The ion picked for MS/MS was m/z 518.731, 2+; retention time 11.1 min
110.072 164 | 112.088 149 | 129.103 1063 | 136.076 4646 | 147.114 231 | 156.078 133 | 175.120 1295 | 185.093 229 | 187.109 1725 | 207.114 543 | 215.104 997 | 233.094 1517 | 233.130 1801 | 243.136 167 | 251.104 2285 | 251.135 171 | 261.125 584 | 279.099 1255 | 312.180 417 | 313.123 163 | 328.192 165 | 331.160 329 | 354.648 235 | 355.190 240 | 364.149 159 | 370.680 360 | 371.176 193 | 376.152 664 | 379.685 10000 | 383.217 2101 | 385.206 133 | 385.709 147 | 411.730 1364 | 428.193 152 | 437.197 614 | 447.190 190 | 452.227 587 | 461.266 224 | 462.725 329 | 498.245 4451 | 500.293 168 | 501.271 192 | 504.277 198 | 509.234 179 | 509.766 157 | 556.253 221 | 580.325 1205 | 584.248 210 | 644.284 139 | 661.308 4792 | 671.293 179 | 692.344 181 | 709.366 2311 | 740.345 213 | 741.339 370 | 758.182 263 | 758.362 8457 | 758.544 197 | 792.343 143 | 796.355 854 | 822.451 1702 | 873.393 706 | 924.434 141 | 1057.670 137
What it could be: {"YDPYDAHR": 0.99}
Mods: none | Elemental formula: C46H61N13O15 | Theoretical neutral mass: 1035.4410 Da | Bond coverage: 7 of 7 | Neutral mass: 1035.447 Da | Specificity: one end was not made by the enzyme | Residues whose order the peaks leave open: none
Fragment assignments:
y1 175.12
y2 312.18
y3 383.22
y4 498.25
y5 661.31
y5(2+) 331.16
y6 758.36
y6(2+) 379.69
y7 873.39
y7(2+) 437.20
b2 279.10
b3 376.15
y5-NH3 644.28
y6-H2O 740.35
y6-NH3 741.34
y6-H2O(2+) 370.68
y7-H2O(2+) 428.19
a2 251.10
PY-CO internal 233.13
PY internal 261.13
PYDA internal 447.19
PYDAH internal 584.25
Imm-H 110.07
Imm-R-NH3 112.09
Imm-Y 136.08

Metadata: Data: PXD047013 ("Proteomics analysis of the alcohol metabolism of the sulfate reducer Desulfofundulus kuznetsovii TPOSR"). Sample origin: Desulfofundulus sp. TPOSR. Experimental condition: strain: TPOSR (DSM 110707); genome: GCF_011393055.1; material: cells; treatment: methanol (20 mM) as electron donor; time: mid-exponential phase. Protein digestion was performed with trypsin. MS instrument: Orbitrap Exploris 480 | fragmentation: HCD.